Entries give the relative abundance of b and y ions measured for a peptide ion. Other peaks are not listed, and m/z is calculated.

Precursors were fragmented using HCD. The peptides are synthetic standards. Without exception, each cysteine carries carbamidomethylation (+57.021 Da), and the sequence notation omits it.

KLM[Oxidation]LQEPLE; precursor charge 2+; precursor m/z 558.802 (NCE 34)
• 148.060; 1000 [y1]
• 242.186; 30 [b2]
• 261.145; 510 [y2]
• 315.686; 90 [b5^2]
• 358.197; 400 [y3]
• 380.207; 110 [b6^2]
• 389.222; 120 [b3]
• 428.733; 40 [b7^2]
• 485.276; 10 [b8^2]
• 487.240; 30 [y4]
• 502.306; 110 [b4]
• 630.364; 140 [b5]
• 759.407; 740 [b6]
• 856.460; 280 [b7]
• 969.544; 100 [b8]

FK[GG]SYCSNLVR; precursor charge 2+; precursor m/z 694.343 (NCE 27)
• 175.119; 70 [y1]
• 274.187; 30 [y2]
• 387.271; 20 [y3]
• 390.214; 180 [b2]
• 477.246; 80 [b3]
• 501.314; 20 [y4]
• 588.346; 70 [y5]
• 620.809; 170 [y9^2]
• 640.309; 30 [b4]
• 748.377; 140 [y6]
• 800.340; 20 [b5]
• 887.372; 10 [b6]
• 911.440; 200 [y7]
• 998.472; 1000 [y8]
• 1114.499; 20 [b8]
• 1213.567; 20 [b9]
• 1240.610; 20 [y9]

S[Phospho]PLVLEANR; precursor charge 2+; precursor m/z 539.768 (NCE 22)
• 175.119; 20 [y1]
• 265.058; 30 [b2]
• 289.162; 20 [y2]
• 360.199; 80 [y3]
• 378.142; 330 [b3]
• 407.743; 30 [y7^2]
• 456.269; 70 [y8^2]
• 477.211; 310 [b4]
• 489.242; 220 [y4]
• 590.295; 30 [b5]
• 602.326; 1000 [y5]
• 701.394; 730 [y6]
• 719.338; 10 [b6]
• 814.478; 80 [y7]

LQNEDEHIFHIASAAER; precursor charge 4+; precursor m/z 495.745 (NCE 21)
• 242.150; 211 [b2]
• 359.198; 35 [y7^2]
• 375.199; 18 [y3]
• 421.863; 18 [b10^3]
• 446.236; 35 [y4]
• 459.558; 70 [b11^3]
• 460.905; 193 [y12^3]
• 483.237; 140 [b12^3]
• 499.248; 18 [y13^3]
• 501.262; 35 [y9^2]
• 512.248; 35 [b13^3]
• 533.268; 228 [y5]
• 542.262; 35 [y14^3]
• 557.804; 35 [y10^2]
• 580.276; 1000 [y15^3]
• 600.262; 53 [b5]
• 604.305; 175 [y6]
• 622.962; 281 [y16^3]
• 632.291; 211 [b10^2]
• 748.368; 35 [y13^2]

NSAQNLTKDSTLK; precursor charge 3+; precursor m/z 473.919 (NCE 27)
• 147.113; 120 [y1]
• 202.082; 190 [b2]
• 260.197; 40 [y2]
• 273.119; 40 [b3]
• 346.203; 60 [y6^2]
• 361.245; 20 [y3]
• 396.727; 100 [y7^2]
• 448.277; 110 [y4]
• 510.290; 290 [y9^2]
• 563.304; 160 [y5]
• 574.320; 440 [y10^2]
• 609.838; 1000 [y11^2]
• 653.354; 790 [y12^2]
• 691.398; 80 [y6]
• 792.446; 150 [y7]
• 905.530; 50 [y8]
• 1019.573; 80 [y9]

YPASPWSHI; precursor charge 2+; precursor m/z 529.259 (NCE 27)
• 132.102; 130 [y1]
• 261.123; 200 [b2]
• 269.161; 100 [y2]
• 320.166; 40 [y5^2]
• 332.160; 80 [b3]
• 356.193; 70 [y3]
• 419.193; 90 [b4]
• 447.727; 1000 [y8^2]
• 463.711; 70 [b8^2]
• 542.272; 30 [y4]
• 639.325; 330 [y5]
• 726.357; 260 [y6]
• 789.357; 30 [b7]
• 797.394; 400 [y7]
• 894.447; 180 [y8]

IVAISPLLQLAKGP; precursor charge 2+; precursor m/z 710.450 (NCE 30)
• 213.160; 690 [b2]
• 284.197; 960 [b3]
• 301.187; 70 [y3]
• 372.224; 90 [y4]
• 397.281; 80 [b4]
• 468.797; 280 [y9^2]
• 484.313; 60 [b5]
• 485.308; 90 [y5]
• 512.313; 180 [y10^2]
• 604.374; 10 [y12^2]
• 613.367; 100 [y6]
• 694.450; 20 [b7]
• 726.451; 120 [y7]
• 839.535; 60 [y8]
• 936.588; 910 [y9]
• 1023.620; 1000 [y10]
• 1136.704; 250 [y11]
• 1207.741; 540 [y12]
• 1306.809; 20 [y13]

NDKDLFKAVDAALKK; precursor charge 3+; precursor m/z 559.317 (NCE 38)
• 147.113; 890 [y1]
• 230.077; 250 [b2]
• 275.208; 680 [y2]
• 358.172; 90 [b3]
• 372.734; 60 [y7^2]
• 388.292; 240 [y3]
• 459.329; 260 [y4]
• 466.745; 230 [b8^2]
• 472.300; 150 [y9^2]
• 473.199; 460 [b4]
• 516.280; 100 [b9^2]
• 530.366; 500 [y5]
• 545.835; 150 [y10^2]
• 573.793; 70 [b10^2]
• 586.283; 450 [b5]
• 602.377; 70 [y11^2]
• 645.393; 960 [y6]
• 659.890; 260 [y12^2]
• 723.938; 240 [y13^2]
• 733.352; 510 [b6]
• 744.461; 690 [y7]
• 781.451; 230 [y14^2]
• 815.499; 1000 [y8]
• 861.446; 100 [b7]
• 932.484; 190 [b8]
• 943.594; 190 [y9]
• 1090.662; 60 [y10]
• 1288.653; 80 [b12]

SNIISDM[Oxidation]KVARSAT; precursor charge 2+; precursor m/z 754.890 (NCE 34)
• 202.082; 1000 [b2]
• 315.166; 480 [b3]
• 428.250; 40 [b4]
• 434.236; 50 [y4]
• 440.239; 20 [y8^2]
• 505.273; 120 [y5]
• 515.282; 10 [b5]
• 541.269; 50 [y10^2]
• 597.811; 40 [y11^2]
• 604.341; 110 [y6]
• 654.353; 20 [y12^2]
• 695.361; 10 [b13^2]
• 732.436; 60 [y7]
• 879.472; 50 [y8]
• 994.499; 40 [y9]
• 1081.531; 160 [y10]
• 1194.615; 70 [y11]
• 1307.699; 10 [y12]

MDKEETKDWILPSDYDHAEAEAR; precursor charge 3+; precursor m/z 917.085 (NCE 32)
• 175.119; 100 [y1]
• 246.156; 390 [y2]
• 247.075; 60 [b2]
• 375.170; 60 [b3]
• 392.191; 170 [y7^2]
• 446.236; 180 [y4]
• 449.704; 40 [y8^2]
• 489.216; 30 [b8^2]
• 504.212; 190 [b4]
• 531.236; 100 [y9^2]
• 575.278; 210 [y5]
• 582.255; 80 [b9^2]
• 588.749; 70 [y10^2]
• 632.265; 100 [y11^2]
• 633.255; 130 [b5]
• 638.798; 80 [b10^2]
• 646.315; 360 [y6]
• 680.792; 900 [y12^2]
• 695.340; 40 [b11^2]
• 734.303; 100 [b6]
• 737.334; 240 [y13^2]
• 783.374; 560 [y7]
• 793.876; 20 [y14^2]
• 844.895; 10 [b14^2]
• 862.398; 80 [b7]
• 886.916; 20 [y15^2]
• 898.401; 190 [y8]
• 944.429; 10 [y16^2]
• 977.424; 90 [b8]
• 1008.477; 30 [y17^2]
• 1059.000; 20 [y18^2]
• 1061.465; 200 [y9]
• 1123.522; 20 [y19^2]
• 1163.504; 100 [b9]
• 1176.492; 90 [y10]
• 1188.043; 20 [y20^2]
• 1263.524; 160 [y11]
• 1276.588; 140 [b10]
• 1360.576; 1000 [y12]
• 1389.672; 160 [b11]
• 1473.661; 180 [y13]
• 1586.745; 20 [y14]

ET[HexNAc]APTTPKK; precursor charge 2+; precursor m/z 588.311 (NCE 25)
• 336.208; 170 [y6^2]
• 371.727; 100 [y7^2]
• 372.261; 430 [y3]
• 523.790; 110 [y8^2]
• 671.409; 1000 [y6]
• 742.446; 830 [y7]

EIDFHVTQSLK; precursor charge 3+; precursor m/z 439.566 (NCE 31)
• 147.113; 350 [y1]
• 260.197; 120 [y2]
• 347.229; 190 [y3]
• 406.735; 1000 [y7^2]
• 475.287; 60 [y4]
• 480.269; 280 [y8^2]
• 537.783; 600 [y9^2]
• 576.335; 600 [y5]
• 594.325; 30 [y10^2]
• 675.404; 620 [y6]
• 812.462; 180 [y7]

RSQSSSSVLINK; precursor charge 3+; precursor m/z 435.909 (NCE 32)
• 147.113; 1000 [y1]
• 244.166; 80 [y4^2]
• 261.156; 760 [y2]
• 372.199; 440 [b3]
• 374.240; 560 [y3]
• 459.231; 320 [b4]
• 487.324; 680 [y4]
• 546.263; 240 [b5]
• 586.392; 160 [y5]
• 633.295; 160 [b6]
• 673.424; 200 [y6]
• 720.327; 320 [b7]
• 760.456; 120 [y7]
• 819.396; 160 [b8]

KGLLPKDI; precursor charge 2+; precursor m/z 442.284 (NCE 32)
• 132.102; 250 [y1]
• 186.124; 71 [b2]
• 247.129; 310 [y2]
• 299.208; 131 [b3]
• 319.223; 24 [b6^2]
• 375.224; 167 [y3]
• 376.737; 274 [b7^2]
• 412.292; 667 [b4]
• 472.277; 1000 [y4]
• 509.345; 119 [b5]
• 585.361; 155 [y5]
• 637.440; 131 [b6]
• 698.445; 24 [y6]
• 752.466; 95 [b7]
• 755.466; 179 [y7]